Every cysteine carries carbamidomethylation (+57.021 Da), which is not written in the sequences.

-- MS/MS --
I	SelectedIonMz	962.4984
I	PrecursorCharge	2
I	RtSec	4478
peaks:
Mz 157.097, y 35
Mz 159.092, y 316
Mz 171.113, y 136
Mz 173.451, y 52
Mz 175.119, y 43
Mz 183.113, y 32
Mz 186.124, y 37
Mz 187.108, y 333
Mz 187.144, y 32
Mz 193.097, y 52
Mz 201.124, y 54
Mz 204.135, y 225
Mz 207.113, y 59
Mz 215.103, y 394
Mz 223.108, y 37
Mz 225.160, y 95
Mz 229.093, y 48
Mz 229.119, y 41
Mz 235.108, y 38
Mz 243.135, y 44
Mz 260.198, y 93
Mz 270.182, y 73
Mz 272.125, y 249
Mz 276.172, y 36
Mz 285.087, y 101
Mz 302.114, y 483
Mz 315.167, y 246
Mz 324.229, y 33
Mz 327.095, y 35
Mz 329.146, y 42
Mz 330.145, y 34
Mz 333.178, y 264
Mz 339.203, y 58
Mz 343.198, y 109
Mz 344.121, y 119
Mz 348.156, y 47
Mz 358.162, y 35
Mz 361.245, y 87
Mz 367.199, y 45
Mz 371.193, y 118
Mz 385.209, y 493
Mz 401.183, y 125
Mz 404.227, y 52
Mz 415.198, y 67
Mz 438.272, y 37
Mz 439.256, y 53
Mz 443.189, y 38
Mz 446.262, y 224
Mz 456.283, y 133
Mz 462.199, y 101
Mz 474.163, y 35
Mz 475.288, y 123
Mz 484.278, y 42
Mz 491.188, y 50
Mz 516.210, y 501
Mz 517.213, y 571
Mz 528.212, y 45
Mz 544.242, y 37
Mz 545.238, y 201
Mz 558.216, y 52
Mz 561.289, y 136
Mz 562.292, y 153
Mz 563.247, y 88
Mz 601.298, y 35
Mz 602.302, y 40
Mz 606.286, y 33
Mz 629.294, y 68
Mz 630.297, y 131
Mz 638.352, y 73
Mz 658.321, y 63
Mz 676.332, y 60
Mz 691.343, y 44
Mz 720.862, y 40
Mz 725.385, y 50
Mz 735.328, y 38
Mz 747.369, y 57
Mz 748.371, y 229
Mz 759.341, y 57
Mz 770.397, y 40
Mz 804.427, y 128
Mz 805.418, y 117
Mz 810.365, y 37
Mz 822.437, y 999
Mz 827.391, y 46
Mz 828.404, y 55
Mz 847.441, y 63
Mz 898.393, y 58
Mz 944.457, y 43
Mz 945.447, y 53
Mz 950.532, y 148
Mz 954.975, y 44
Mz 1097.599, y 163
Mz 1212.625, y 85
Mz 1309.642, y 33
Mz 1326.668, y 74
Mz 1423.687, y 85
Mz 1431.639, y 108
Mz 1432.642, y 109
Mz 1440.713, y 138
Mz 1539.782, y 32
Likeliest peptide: IGVDVNNDFKPSYNTIK (prob. 0.99)
Mods: none; Calculated mass: 1922.9738 Da; Precursor error: +4.4 ppm; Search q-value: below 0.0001; From protein: DNA topoisomerase 1 (topA, D5RCN1); Position in protein: 50-66
Peaks accounted for: y2 (260.198), y3 (361.245), y4 (475.288), y5 (638.352), y6 (725.385), y7 (822.437), y8 (950.532), y9 (1097.599), y10 (1212.625), y11 (1326.668), y12 (1440.713), y12^2 (720.862), y13 (1539.782), y13^2 (770.397), b2 (171.113), b3 (270.182), b4 (385.209), b5 (484.278), b8 (827.391), y7-18 (804.427), y7-17 (805.418), y11-17 (1309.642), y12-17 (1423.687), b4-18 (367.199), b8-17 (810.365), a5 (456.283), internal GVD (272.125), internal DVN (329.146), internal PSY-18 (330.145), internal NND (344.121), internal PSY (348.156), internal GVDV (371.193), internal DVNN (443.189), internal PSYN (462.199), internal NNDF (491.188), internal PSYNT (563.247), internal PSYNTI (676.332)

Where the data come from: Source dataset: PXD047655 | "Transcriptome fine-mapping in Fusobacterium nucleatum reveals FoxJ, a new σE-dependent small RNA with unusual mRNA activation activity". The sample derives from Fusobacterium nucleatum subsp. nucleatum ATCC 23726. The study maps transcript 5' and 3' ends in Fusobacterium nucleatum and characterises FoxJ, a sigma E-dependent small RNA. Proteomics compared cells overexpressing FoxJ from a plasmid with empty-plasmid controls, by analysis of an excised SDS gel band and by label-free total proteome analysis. Sample details: strain: ATCC 23726; material: cells; genome: NZ_CP028109.1. Digestion: trypsin. Recorded with HCD fragmentation (instrument: Orbitrap Fusion).